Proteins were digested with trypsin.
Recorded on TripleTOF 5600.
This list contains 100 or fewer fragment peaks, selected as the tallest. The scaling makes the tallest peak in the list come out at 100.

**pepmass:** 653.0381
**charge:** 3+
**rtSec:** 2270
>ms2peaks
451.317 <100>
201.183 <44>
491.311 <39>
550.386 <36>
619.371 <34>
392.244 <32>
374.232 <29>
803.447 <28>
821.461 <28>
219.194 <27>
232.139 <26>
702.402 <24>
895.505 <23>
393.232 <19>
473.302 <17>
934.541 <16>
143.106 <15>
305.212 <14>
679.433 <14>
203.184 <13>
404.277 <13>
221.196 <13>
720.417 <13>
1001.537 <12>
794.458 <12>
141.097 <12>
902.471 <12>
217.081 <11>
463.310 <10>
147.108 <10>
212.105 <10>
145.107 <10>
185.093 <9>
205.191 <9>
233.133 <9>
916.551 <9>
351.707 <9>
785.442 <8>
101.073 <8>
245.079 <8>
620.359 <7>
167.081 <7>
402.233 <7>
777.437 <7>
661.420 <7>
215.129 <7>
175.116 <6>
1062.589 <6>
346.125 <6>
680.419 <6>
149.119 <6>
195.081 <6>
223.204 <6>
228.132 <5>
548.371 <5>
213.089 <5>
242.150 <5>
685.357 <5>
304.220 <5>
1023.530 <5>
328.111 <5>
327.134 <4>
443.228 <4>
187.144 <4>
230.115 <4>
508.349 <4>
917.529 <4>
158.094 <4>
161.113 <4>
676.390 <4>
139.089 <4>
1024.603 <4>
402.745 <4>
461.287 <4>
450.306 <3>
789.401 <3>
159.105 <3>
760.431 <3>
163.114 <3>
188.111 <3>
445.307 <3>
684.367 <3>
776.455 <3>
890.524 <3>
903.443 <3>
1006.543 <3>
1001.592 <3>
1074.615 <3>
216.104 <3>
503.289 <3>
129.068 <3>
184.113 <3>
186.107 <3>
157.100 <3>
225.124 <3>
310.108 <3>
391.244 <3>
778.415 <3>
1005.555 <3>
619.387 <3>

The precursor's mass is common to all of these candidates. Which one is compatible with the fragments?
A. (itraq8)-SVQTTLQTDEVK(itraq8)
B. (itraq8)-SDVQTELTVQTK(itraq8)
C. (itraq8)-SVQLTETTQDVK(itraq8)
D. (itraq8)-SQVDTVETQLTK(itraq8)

A = (itraq8)-SVQTTLQTDEVK(itraq8). Matching b and y ions: 12 for A, 4 for B, 5 for C and 3 for D.

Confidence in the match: confident, 99%
Assigned peaks:
internal TD: 217.081
internal VQ: 228.132
internal QT: 230.115
internal LQ: 242.150
cleaved tag: 305.212
internal TDE-H2O: 328.111
internal TDE: 346.125
b1: 392.244
y1: 451.317
a2: 463.310
b2-H2O: 473.302
b2: 491.311
y2: 550.386
b3: 619.371
y3-H2O: 661.420
y3: 679.433
b4-H2O: 702.402
b4: 720.417
y4-H2O: 776.455
y4-NH3: 777.437
y4: 794.458
b5-H2O: 803.447
b5: 821.461
y5: 895.505
b6-H2O: 916.551
b6-NH3: 917.529
b6: 934.541
y6-H2O: 1005.555
y6-NH3: 1006.543
b7: 1062.589